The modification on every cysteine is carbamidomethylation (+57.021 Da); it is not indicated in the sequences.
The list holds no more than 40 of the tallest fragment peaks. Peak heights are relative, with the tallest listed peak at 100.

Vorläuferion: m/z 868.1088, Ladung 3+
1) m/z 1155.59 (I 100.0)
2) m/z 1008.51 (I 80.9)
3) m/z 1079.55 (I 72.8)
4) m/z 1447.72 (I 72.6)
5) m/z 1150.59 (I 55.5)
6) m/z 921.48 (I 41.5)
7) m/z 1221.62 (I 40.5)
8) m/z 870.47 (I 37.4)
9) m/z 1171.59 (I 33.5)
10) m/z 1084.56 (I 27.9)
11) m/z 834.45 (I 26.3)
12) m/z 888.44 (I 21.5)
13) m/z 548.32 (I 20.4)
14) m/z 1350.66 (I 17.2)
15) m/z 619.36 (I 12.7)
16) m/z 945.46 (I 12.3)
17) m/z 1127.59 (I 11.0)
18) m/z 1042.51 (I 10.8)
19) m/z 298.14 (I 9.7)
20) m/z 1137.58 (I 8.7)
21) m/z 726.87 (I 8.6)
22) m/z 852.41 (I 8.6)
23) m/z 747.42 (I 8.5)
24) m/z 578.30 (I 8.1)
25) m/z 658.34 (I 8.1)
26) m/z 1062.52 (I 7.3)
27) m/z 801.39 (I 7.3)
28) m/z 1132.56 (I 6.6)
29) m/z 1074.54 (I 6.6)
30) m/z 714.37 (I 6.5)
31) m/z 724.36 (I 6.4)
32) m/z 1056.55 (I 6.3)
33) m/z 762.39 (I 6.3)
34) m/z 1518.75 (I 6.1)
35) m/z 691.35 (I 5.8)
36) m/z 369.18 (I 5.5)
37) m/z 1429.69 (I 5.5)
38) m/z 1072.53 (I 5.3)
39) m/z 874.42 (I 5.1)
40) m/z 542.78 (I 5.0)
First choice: LPHSHAASSPVAPEAAASSSQAPLYR, almost certain
Chemical formula: C113H176N34O37 | Theoretical neutral mass: 2601.2936 Da | Error: +4.2 ppm | Matched intensity: 81% | Cleavages seen: 14 of 25 | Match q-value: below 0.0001 | Organism: Toxoplasma gondii | Precursor neutral mass: 2601.305 Da | Residues the ladder does not order: L1-A7, P10-V11, P23-R26
Fragment annotation: internal-APE 298.14, internal-APEA 369.18, b11++ 542.78, y4 548.32, b12++ 578.30, y5 619.36, b14++ 691.35, b7 714.37, y14++ 724.36, b15++ 726.87, y6 747.42, b16++ 762.39, y7 834.45, b9 888.44, y8 921.48, y9 1008.51, y10-NH3 1062.52, y10 1079.55, b11 1084.56, b12-H2O 1137.58, y11 1150.59, b12 1155.59, y12 1221.62, y13 1350.66, y14 1447.72, y15 1518.75

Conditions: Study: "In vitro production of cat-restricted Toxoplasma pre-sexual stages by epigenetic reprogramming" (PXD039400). Species in the dataset: Homo sapiens and Toxoplasma gondii RH. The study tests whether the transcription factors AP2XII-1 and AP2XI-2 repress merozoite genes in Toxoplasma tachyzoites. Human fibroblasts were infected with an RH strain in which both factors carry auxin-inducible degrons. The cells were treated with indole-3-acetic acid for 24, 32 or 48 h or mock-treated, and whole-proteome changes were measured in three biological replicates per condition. Experimental condition: strain: RH AP2XII-1 mAID / AP2XI-2 mAID; material: infected human foreskin fibroblast cells; genotype: AP2XII-1 and AP2XI-2 conditional double knockdown (auxin-inducible degron); treatment: indole-3-acetic acid (AP2 depletion); time: 48 h; medium: DMEM with 10% fetal bovine serum. Protease for the digest: trypsin. Instrument = Q Exactive HF.